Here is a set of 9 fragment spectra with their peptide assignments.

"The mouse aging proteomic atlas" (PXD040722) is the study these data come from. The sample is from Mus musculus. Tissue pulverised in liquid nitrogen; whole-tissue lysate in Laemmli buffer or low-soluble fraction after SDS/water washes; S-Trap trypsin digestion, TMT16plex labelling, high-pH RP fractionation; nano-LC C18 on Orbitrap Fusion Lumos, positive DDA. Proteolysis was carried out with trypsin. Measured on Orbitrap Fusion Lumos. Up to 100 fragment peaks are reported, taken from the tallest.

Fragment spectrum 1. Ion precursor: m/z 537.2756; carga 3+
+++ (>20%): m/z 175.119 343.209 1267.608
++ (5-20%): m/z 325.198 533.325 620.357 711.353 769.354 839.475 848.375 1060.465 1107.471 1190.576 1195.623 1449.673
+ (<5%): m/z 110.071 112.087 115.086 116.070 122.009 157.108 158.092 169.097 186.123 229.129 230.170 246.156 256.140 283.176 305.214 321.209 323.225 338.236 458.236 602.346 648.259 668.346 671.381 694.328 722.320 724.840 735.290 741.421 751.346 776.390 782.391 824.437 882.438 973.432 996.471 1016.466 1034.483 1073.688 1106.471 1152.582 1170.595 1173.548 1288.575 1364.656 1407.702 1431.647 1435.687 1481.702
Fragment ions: immonium R-NH3 (112.087), y1-H2O (157.108), y1-NH3 (158.092), int. PA (169.097), y1 (175.119), y2-NH3 (229.129), y2 (246.156), cleaved tag (305.214), y3-H2O (325.198), y3 (343.209), y4 (458.236), b2 (533.325), b3-H2O (602.346), b3 (620.357), y6-NH3 (711.353), b4-H2O (751.346), b4 (769.354), y7-NH3 (824.437), b5 (882.438), y8-NH3 (973.432), b6 (996.471), y9-NH3 (1060.465), b7 (1152.582), y10-NH3 (1173.548), y10 (1190.576), b8 (1267.608), b9 (1364.656), a10 (1407.702), b10 (1435.687)
Candidate peptides:
1. [+304.2071]-DISC[+45.9877]LNRDPAR (confidence 0.90)

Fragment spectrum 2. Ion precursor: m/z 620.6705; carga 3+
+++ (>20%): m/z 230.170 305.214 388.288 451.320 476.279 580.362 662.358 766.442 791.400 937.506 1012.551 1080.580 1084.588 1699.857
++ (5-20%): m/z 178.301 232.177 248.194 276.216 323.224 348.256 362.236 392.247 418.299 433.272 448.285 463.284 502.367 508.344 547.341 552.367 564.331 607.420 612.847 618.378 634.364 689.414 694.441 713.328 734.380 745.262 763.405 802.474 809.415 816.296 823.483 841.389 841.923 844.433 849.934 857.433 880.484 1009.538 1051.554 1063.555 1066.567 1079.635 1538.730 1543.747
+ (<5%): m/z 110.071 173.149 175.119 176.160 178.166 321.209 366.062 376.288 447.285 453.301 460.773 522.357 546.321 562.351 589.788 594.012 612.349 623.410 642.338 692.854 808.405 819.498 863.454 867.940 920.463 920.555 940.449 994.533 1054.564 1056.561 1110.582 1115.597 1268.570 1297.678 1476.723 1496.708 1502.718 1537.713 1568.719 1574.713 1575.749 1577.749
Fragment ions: cleaved tag (305.214), b1 (392.247), y1 (451.320), y5²⁺ (460.773), b2 (463.284), b3-H2O (546.321), b3 (564.331), y2 (607.420), b4 (713.328), y4-NH3 (802.474), y4 (819.498), b5 (841.389), y5 (920.555), b6 (940.449)
Candidate peptides:
1. [+304.2071]-SATC[+45.9877]QVTPDRK[+304.2071] (confidence 0.90)

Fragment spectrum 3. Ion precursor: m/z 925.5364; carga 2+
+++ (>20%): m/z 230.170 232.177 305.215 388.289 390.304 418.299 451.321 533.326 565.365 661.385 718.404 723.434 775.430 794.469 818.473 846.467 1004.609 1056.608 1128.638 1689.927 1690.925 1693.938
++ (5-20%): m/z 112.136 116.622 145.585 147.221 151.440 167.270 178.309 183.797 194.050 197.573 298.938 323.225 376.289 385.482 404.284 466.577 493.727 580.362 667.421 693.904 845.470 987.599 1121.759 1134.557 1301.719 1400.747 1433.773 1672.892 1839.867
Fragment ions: cleaved tag (305.215), a1 (390.304), b1 (418.299), y1 (451.321), b2 (533.326), y2 (565.365), b3 (661.385), b4 (718.404), y4 (723.434), b5 (775.430), y5 (794.469), a6 (818.473), b6 (846.467), y7 (1004.609), b8 (1056.608)
Candidate peptides:
1. (tmtpro)-LDQGGAPLAGTNK(tmtpro) (confidence 0.99)
Order not shown by the fragments: P7-L8, G10-T11

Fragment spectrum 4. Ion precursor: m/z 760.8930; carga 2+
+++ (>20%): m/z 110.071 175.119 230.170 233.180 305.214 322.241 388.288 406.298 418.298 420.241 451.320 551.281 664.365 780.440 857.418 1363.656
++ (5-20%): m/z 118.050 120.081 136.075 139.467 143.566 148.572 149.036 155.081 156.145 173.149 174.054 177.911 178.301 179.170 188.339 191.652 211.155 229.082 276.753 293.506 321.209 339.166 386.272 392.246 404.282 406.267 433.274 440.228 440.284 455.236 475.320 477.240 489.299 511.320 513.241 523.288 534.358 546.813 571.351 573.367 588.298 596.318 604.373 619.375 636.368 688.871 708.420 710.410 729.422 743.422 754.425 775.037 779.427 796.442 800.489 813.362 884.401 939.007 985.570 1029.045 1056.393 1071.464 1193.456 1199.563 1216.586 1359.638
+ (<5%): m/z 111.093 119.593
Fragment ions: cleaved tag (305.214), a1 (392.246), b1 (420.241), y1 (451.320), y6-NH3²⁺ (477.240), a2 (523.288), b2 (551.281), y3-H2O (619.375), a3 (636.368), b3 (664.365), y4 (708.420), b4 (813.362), y5 (857.418), b5 (884.401)
Candidate peptides:
1. [+304.2071]-DMIC[+45.9877]AGEK[+304.2071] (confidence 0.90)

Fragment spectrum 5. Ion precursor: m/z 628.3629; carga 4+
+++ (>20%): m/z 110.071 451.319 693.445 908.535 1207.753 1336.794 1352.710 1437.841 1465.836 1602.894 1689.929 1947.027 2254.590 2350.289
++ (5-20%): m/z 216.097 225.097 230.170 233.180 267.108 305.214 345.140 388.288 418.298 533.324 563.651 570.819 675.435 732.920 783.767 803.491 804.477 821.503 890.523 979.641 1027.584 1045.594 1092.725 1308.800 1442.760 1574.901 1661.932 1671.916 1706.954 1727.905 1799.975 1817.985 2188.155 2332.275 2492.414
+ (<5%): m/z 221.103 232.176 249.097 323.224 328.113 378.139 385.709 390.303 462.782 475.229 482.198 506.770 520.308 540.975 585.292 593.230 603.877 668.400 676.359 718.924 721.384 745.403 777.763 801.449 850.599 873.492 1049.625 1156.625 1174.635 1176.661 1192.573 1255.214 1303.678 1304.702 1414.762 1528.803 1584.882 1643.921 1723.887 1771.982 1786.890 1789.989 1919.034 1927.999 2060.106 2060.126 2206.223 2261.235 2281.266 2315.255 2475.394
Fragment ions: immonium H (110.071), int. SQ (216.097), int. HS (225.097), int. EH-H2O (249.097), int. EH (267.108), cleaved tag (305.214), int. SQE (345.140), a1 (390.303), b1 (418.298), y1 (451.319), int. EHSQ (482.198), y3-H2O (675.435), y3 (693.445), y4-H2O (803.491), y4-NH3 (804.477), y4 (821.503), b2 (850.599), y5-H2O (890.523), y5 (908.535), b3 (979.641), y6-H2O (1027.584), y6 (1045.594), b4 (1092.725), y7-H2O (1156.625), y7 (1174.635), b5 (1207.753), y8 (1303.678), a6 (1308.800), b6 (1336.794), a7 (1437.841), b7 (1465.836), a8 (1574.901), b8-H2O (1584.882), b8 (1602.894), a9 (1661.932), b9-H2O (1671.916), b9 (1689.929), a10 (1789.989), b10-H2O (1799.975), b10 (1817.985), a11 (1919.034), b11 (1947.027), b12 (2060.106)
Candidate peptides:
1. (tmtpro)-LK(tmtpro)ELDEEHSQELK(tmtpro) (confidence 0.99)
Order not shown by the fragments: none

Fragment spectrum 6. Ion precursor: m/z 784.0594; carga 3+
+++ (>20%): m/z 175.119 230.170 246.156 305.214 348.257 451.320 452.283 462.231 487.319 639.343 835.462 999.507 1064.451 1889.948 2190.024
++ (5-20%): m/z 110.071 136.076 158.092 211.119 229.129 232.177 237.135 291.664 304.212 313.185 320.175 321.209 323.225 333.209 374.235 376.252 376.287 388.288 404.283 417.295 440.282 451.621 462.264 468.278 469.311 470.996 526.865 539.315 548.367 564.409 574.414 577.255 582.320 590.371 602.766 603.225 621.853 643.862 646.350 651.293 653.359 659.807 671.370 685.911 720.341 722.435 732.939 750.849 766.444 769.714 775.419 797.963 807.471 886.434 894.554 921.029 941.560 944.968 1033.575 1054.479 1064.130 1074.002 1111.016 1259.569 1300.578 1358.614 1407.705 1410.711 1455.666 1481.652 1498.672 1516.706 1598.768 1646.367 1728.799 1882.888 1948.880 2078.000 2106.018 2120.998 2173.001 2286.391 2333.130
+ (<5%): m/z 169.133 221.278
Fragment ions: immonium Y (136.076), y1-NH3 (158.092), y1 (175.119), y2-NH3 (229.129), y2 (246.156), cleaved tag (305.214), a1 (440.282), y4 (462.231), b1 (468.278), y5 (577.255), b2 (582.320), int. PGAC[+45.9877]ID (603.225), b3 (639.343), b9²⁺ (643.862), a5 (807.471), b5 (835.462), b15²⁺ (944.968), y10 (1064.451), y12-NH3 (1300.578), y14-NH3 (1498.672), y18 (1882.888)
Candidate peptides:
1. [+304.2071]-YNGPVPTPRPGAC[+45.9877]IDSEAR (confidence 0.90)

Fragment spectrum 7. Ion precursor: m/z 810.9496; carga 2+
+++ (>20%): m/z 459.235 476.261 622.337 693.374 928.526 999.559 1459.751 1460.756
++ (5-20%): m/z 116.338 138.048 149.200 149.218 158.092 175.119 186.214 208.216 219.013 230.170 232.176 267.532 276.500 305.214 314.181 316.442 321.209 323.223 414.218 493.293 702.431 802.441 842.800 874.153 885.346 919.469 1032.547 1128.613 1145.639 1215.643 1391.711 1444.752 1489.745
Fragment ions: y1-NH3 (158.092), y1 (175.119), cleaved tag (305.214), y4-NH3 (459.235), y4 (476.261), b2 (493.293), b3 (622.337), b4 (693.374), y6 (702.431), prec-NH3²⁺ (802.441), b6 (919.469), y8 (928.526), y9 (999.559), b7 (1032.547), y10 (1128.613), b8 (1145.639), y11 (1215.643)
Candidate peptides:
1. (tmtpro)-TSEAPELLPGFR (confidence 0.99)
Order not shown by the fragments: P5-E6, P9-F11

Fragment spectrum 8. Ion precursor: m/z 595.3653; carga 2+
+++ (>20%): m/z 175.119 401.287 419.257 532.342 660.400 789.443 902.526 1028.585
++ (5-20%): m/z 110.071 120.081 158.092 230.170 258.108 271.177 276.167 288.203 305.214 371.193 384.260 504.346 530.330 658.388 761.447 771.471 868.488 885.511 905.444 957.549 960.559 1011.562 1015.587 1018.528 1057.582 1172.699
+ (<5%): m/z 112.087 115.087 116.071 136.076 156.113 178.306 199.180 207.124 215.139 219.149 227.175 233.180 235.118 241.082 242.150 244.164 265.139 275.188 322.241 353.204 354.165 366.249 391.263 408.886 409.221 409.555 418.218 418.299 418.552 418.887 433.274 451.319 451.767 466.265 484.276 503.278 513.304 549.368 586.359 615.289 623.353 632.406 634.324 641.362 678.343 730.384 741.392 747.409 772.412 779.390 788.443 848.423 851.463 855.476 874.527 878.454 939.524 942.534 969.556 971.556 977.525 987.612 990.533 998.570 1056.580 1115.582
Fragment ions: immonium R-NH3 (112.087), y1-NH3 (158.092), y1 (175.119), int. LL-CO (199.180), int. LL (227.175), int. IQ (242.150), int. QE (258.108), y2-NH3 (271.177), y2 (288.203), cleaved tag (305.214), int. IQE (371.193), y3-NH3 (384.260), a1 (391.263), y3 (401.287), b1 (419.257), int. IQEL (484.276), a2 (504.346), y4-NH3 (513.304), y4 (530.330), b2 (532.342), prec-H2O²⁺ (586.359), a3 (632.406), y5-NH3 (641.362), y5 (658.388), b3 (660.400), a4 (761.447), y6 (771.471), b4-NH3 (772.412), b4 (789.443), a5 (874.527), b5 (902.526)
Candidate peptides:
1. (tmtpro)-NIQELLR (confidence 0.90)
2. (tmtpro)-NIQELIR (confidence 0.10)
Order not shown by the fragments: none

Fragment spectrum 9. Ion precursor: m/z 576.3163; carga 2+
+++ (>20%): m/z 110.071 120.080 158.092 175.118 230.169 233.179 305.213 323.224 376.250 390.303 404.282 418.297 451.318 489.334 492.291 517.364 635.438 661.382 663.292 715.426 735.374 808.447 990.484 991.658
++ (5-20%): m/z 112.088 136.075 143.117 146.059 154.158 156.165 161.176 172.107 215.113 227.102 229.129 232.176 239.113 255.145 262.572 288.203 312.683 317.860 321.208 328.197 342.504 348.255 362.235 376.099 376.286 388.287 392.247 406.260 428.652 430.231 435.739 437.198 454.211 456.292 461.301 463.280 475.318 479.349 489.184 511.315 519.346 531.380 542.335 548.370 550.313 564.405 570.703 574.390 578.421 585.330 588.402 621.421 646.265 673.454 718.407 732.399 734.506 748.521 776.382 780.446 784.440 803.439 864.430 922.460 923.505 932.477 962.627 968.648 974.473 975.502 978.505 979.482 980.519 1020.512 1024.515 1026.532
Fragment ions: immonium R-NH3 (112.088), y1-NH3 (158.092), y1 (175.118), y2 (288.203), cleaved tag (305.213), a1 (348.255), b1 (376.250), y3 (437.198), b2 (489.334), y5-NH3 (646.265), y5 (663.292), b4 (715.426), y6 (776.382), b5 (864.430)
Candidate peptides:
1. [+304.2071]-AIPEC[+45.9877]LR (confidence 0.90)